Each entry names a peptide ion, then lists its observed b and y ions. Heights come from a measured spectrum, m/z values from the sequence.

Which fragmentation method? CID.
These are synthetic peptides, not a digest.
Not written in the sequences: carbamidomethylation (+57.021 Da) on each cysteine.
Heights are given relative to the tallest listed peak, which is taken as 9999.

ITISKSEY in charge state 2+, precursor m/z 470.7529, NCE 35
182.081(700) [y1] 215.139(3601) [b2] 311.124(200) [y2] 363.687(800) [y6^2] 380.216(200) [b7^2]
398.156(100) [y3] 414.211(300) [y7^2] 415.255(300) [b4] 526.251(600) [y4] 543.350(100) [b5]
613.283(3100) [y5] 726.367(9999) [y6] 759.425(1400) [b7] 827.415(1400) [y7]

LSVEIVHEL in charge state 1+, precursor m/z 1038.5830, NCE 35
398.203(1999) [y3] 429.234(500) [b4] 497.272(600) [y4] 542.318(400) [b5] 610.356(600) [y5]
641.387(400) [b6] 739.398(500) [y6] 778.446(4399) [b7] 838.467(300) [y7] 907.488(9999) [b8]
925.499(400) [y8]

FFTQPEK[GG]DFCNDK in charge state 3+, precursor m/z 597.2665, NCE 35
295.144(1400) [b2] 376.183(100) [y3] 396.192(200) [b3] 496.745(100) [b7^2] 520.727(700) [y7^2]
524.250(300) [b4] 536.213(700) [y4] 554.259(200) [b8^2] 585.248(1300) [y8^2] 633.775(4599) [y9^2]
683.282(700) [y5] 697.804(400) [y10^2] 748.328(9999) [y11^2] 750.346(200) [b6] 798.309(800) [y6]
822.343(1000) [b12^2] 1266.542(400) [y9]

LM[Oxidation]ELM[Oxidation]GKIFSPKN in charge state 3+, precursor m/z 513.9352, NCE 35
261.127(1701) [b2] 296.658(106) [y5^2] 353.200(213) [y6^2] 358.208(1170) [y3] 390.169(851) [b3]
418.206(638) [b7^2] 445.241(1595) [y4] 474.748(745) [b8^2] 503.253(425) [b4] 519.276(532) [y9^2]
548.282(532) [b9^2] 575.818(1915) [y10^2] 592.309(3403) [y5] 640.339(9999) [y11^2] 650.289(958) [b5]
704.372(1489) [b12^2] 705.393(2766) [y6] 707.310(319) [b6] 713.857(3723) [y12^2] 835.405(851) [b7]
890.509(532) [y8] 948.489(213) [b8] 1095.558(106) [b9] 1182.590(319) [b10]

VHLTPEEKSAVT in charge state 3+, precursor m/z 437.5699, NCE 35
237.135(1277) [b2] 339.184(851) [b6^2] 350.219(425) [b3] 403.706(425) [b7^2] 451.266(1489) [b4]
505.298(425) [y5] 537.787(425) [y10^2] 546.788(1701) [b10^2] 596.322(9999) [b11^2] 634.341(851) [y6]
677.362(851) [b6] 806.404(638) [b7]

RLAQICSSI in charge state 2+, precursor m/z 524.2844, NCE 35
219.134(2165) [y2] 235.148(103) [b4^2] 270.192(1237) [b2] 291.690(103) [b5^2] 306.166(2474) [y3]
341.230(1340) [b3] 371.705(1443) [b6^2] 415.221(825) [b7^2] 458.737(8764) [b8^2] 466.197(7836) [y4]
469.288(6801) [b4] 579.281(3093) [y5] 582.372(9999) [b5] 707.339(1031) [y6] 742.403(6596) [b6]
778.376(515) [y7] 829.435(4638) [b7] 916.467(4536) [b8]

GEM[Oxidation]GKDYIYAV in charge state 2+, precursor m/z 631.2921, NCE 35
189.123(300) [y2] 334.107(200) [b3] 352.187(1000) [y3] 465.271(200) [y4] 519.223(500) [b5]
537.234(2300) [b9^2] 538.260(600) [y9^2] 572.753(9999) [b10^2] 797.313(300) [b7] 910.398(2700) [b8]
928.477(200) [y8] 1073.461(2099) [b9] 1144.498(300) [b10]

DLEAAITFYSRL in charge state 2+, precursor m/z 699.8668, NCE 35
288.203(1053) [y2] 375.235(1053) [y3] 429.198(526) [b4] 500.235(2106) [b5] 538.298(2106) [y4]
613.319(4211) [b6] 634.320(9999) [b11^2] 685.367(1578) [y5] 714.367(1578) [b7] 786.414(4211) [y6]
861.435(1578) [b8] 899.499(2106) [y7] 970.536(526) [y8] 1024.499(4736) [b9] 1041.573(526) [y9]
1111.531(1578) [b10] 1267.632(1053) [b11]

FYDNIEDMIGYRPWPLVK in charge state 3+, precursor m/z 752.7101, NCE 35
311.139(400) [b2] 426.166(300) [b3] 529.811(200) [y8^2] 540.209(200) [b4] 558.322(1100) [y9^2]
614.864(200) [y10^2] 653.293(700) [b5] 680.384(600) [y11^2] 737.897(1400) [y12^2] 739.450(400) [y6]
802.419(6699) [y13^2] 858.961(1200) [y14^2] 915.982(1700) [y15^2] 973.496(9999) [y16^2] 1055.027(1000) [y17^2]

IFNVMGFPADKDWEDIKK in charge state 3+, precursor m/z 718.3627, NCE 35
261.160(500) [b2] 375.203(800) [b3] 388.292(200) [y3] 409.724(200) [y6^2] 474.271(600) [b4]
503.319(200) [y4] 531.285(200) [y8^2] 588.798(400) [y9^2] 605.312(600) [b5] 624.317(100) [y10^2]
632.361(600) [y5] 662.333(400) [b6] 668.324(200) [b12^2] 672.843(700) [y11^2] 746.378(800) [y12^2]
761.363(100) [b13^2] 774.888(5200) [y13^2] 809.401(100) [b7] 818.441(200) [y6] 825.885(100) [b14^2]
840.409(8197) [y14^2] 883.398(200) [b15^2] 889.943(2500) [y15^2] 906.454(100) [b8] 933.468(200) [y7]
939.940(200) [b16^2] 946.964(9999) [y16^2] 977.491(100) [b9] 1020.498(1600) [y17^2] 1061.563(200) [y8]

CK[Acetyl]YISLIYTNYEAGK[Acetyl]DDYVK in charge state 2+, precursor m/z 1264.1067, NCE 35
494.207(1500) [b3] 524.271(400) [y4] 607.291(1100) [b4] 639.298(900) [y5] 694.323(400) [b5]
807.407(1200) [b6] 809.404(400) [y6] 866.425(2600) [y7] 920.491(2199) [b7] 937.463(2900) [y8]
1066.505(2500) [y9] 1083.554(1000) [b8] 1184.602(700) [b9] 1229.568(1999) [y10] 1298.645(400) [b10]
1343.611(2900) [y11] 1444.659(4599) [y12] 1461.708(1200) [b11] 1590.751(1400) [b12] 1607.722(9999) [y13]
1661.788(700) [b13] 1718.809(200) [b14] 1720.807(3200) [y14] 1833.891(1000) [y15] 1888.915(600) [b15]
1920.923(2199) [y16]

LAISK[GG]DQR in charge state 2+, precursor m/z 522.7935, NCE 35
175.119(500) [y1] 185.128(1100) [b2] 298.213(700) [b3] 303.178(5400) [y2] 330.675(200) [y4^2]
374.191(900) [y5^2] 385.245(500) [b4] 418.204(1700) [y3] 430.733(9999) [y6^2] 466.251(2700) [y7^2]
627.382(1100) [b5] 660.342(1899) [y4] 742.409(3701) [b6] 747.374(5898) [y5] 860.458(1899) [y6]
870.468(700) [b7] 931.496(200) [y7]